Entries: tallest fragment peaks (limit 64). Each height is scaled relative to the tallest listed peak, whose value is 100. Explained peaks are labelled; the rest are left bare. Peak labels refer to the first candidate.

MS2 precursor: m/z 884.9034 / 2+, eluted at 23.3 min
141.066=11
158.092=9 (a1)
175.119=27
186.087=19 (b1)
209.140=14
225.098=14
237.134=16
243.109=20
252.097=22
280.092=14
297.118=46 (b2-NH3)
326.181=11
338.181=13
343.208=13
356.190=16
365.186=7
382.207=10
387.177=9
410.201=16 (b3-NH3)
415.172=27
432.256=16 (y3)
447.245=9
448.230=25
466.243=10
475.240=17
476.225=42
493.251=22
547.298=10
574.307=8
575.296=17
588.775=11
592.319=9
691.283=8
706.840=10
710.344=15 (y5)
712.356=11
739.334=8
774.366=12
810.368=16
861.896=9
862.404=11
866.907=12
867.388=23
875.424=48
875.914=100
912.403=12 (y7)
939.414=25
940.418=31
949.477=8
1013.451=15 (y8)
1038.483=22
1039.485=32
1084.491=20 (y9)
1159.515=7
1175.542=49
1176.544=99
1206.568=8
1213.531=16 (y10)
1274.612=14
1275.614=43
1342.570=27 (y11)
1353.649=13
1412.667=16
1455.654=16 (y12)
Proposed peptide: (cam)-QQIEEATSDYDREK
ID confidence: 0.70
Next best: none
Measured neutral mass: 1767.792 Da

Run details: Sample organism: Escherichia coli. Proteins were digested with trypsin. Measured on Q Exactive (HCD).